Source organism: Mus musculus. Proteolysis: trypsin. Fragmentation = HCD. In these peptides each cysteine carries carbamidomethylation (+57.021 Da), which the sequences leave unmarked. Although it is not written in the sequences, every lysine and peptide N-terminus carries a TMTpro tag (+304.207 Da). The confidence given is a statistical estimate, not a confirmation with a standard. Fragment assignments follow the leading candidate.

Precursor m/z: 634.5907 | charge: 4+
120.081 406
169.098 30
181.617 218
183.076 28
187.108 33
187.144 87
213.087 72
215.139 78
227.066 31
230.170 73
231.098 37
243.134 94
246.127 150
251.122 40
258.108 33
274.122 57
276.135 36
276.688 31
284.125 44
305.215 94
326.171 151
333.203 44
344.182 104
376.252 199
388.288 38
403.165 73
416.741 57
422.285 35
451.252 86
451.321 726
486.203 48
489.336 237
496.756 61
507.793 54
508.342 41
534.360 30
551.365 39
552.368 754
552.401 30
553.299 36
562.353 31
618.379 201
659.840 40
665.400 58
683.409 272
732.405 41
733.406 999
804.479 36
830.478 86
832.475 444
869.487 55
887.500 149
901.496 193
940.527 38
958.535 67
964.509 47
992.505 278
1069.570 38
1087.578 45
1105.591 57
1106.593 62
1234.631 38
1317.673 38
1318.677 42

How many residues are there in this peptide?
Residues: 17.

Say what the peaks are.
imm(F) 120.081
int(TI-CO) 187.144
int(ET-H2O) 213.087
int(TI) 215.139
int(ET) 231.098
int(LE) 243.134
int(CI-CO) 246.127
int(EAG) 258.108
int(CI) 274.122
int(AGF) 276.135
y2++ 276.688
intact tag 305.215
int(IET-H2O) 326.171
y3-H2O++ 333.203
int(IET) 344.182
b1 376.252
int(CIE) 403.165
y1 451.321
b2 489.336
y2-H2O 534.360
y2 552.368
b3 618.379
y3-H2O 665.400
y3 683.409
b4 733.406
a5 804.479
y4 830.478
b5 832.475
y5-H2O 869.487
y5 887.500
y6-H2O 940.527
y6 958.535
a6 964.509
b6 992.505
y7-H2O 1069.570
y7 1087.578
b7 1105.591
b7 M+1 1106.593
b8 1234.631
b9-H2O 1317.673
b9-H2O M+1 1318.677

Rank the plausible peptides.
ALEDVCIETIEAGFMTK
ID confidence: firm, 99%
Alternatives: none close

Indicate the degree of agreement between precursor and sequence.
The error is +3.1 ppm, given a calculated m/z of 634.5887.

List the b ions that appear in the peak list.
b1, b2, b3, b4, b5, b6, b7 and b8.

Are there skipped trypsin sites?
No site was missed.

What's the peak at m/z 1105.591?
m/z 1105.591, ion b7, the first 7 residues (ALEDVCI), charge 1+.